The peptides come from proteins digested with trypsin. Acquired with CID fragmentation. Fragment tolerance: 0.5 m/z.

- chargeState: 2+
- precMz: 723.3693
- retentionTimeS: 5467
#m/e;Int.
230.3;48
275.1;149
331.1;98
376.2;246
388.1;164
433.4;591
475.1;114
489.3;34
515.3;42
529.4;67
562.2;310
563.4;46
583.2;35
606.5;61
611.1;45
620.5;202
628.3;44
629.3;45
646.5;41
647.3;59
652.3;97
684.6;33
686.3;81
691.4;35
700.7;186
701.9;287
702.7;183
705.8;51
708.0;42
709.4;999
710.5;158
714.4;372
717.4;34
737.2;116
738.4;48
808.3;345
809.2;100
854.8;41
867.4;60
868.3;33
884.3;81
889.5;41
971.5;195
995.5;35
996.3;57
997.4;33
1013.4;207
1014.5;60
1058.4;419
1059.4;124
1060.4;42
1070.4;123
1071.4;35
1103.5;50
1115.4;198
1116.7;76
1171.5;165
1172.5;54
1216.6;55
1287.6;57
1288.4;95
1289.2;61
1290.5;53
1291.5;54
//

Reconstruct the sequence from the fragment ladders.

The precursor ion (m/z 723.3693, charge 2+) has a neutral mass of 1444.724 Da.

Starting from water plus a proton (19.018), the y series reads from the C-terminus:
y1 376.2: +357.2 = K(+229.16)
y2 433.4: +57.2 = G
y3 562.2: +128.8 = E
y4 709.4: +147.2 = F
y5 808.3: +98.9 = V
y6 971.5: +163.2 = Y
y7 1058.4: +86.9 = S
y8 1171.5: +113.1 = L/I
End of the y ladder to MH+: 274.2 = a gap that could be C(+57.02) + N, or H + H

Reading the b ions from the N-terminus, with a proton (1.007) as the start:
b2 275.1: +274.1 = a gap that could be C(+57.02) + N, or H + H
b3 388.1: +113.0 = L/I
b4 475.1: +87.0 = S
b6 737.2: +262.1 = a gap that could be D + F, or D + M(+15.99), or M + M, or V + Y
b7 884.3: +147.1 = F
b8 1013.4: +129.1 = E
b9 1070.4: +57.0 = G
Step from the last b ion to MH+ less water: 357.3 = K(+229.16)

These singly charged ions give only part of the sequence: <gap 274.1>LSYVFEGK(tmt). Any L could be I.

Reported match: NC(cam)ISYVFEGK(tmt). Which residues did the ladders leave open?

- NC(cam): calculated 274.074, observed 274.1
Total: 1444.722 Da calculated, 1444.724 Da from the precursor.

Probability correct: 99%
Interpreted peaks:
275.1 b2
376.2 y1
388.1 b3
433.4 y2
475.1 b4
562.2 y3
563.4 y3 13C
691.4 y4-H2O
709.4 y4
710.5 y4 13C
714.4 precursor-H2O 2+
737.2 b6
808.3 y5
809.2 y5 13C
867.4 b7-NH3
868.3 b7-NH3 13C
884.3 b7
971.5 y6
995.5 b8-H2O
996.3 b8-NH3
997.4 b8-NH3 13C
1013.4 b8
1014.5 b8 13C
1058.4 y7
1059.4 y7 13C
1070.4 b9
1071.4 b9 13C
1171.5 y8
1172.5 y8 13C